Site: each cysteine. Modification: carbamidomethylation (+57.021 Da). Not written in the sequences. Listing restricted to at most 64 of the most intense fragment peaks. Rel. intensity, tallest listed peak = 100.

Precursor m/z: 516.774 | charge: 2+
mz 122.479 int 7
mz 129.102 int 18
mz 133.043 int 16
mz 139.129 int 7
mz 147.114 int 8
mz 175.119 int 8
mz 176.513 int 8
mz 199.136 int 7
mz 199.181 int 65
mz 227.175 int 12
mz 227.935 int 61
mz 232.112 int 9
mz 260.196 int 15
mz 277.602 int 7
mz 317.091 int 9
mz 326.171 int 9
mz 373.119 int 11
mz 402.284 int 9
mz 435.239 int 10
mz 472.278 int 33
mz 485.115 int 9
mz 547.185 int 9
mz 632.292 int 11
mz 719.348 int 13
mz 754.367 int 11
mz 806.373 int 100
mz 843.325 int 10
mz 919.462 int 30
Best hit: ILSSCPDIK (secure)
Intensity explained: 63% | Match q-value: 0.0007 | Observed mass: 1031.533 Da
Annotated peaks: 129.10 y1-H2O; 133.04 immonium C(cam); 147.11 y1; 199.18 a2; 227.18 b2; 260.20 y2; 326.17 int. PDI; 373.12 int. CPD; 472.28 y4; 719.35 y6; 806.37 y7; 919.46 y8

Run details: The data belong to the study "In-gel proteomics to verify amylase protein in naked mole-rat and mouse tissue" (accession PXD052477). Species in the dataset: Mus musculus and Heterocephalus glaber. Conditions of this sample: extract: in-gel tryptic digest. The digesting enzyme was trypsin. Instrument = Orbitrap Exploris 480; fragmentation = HCD.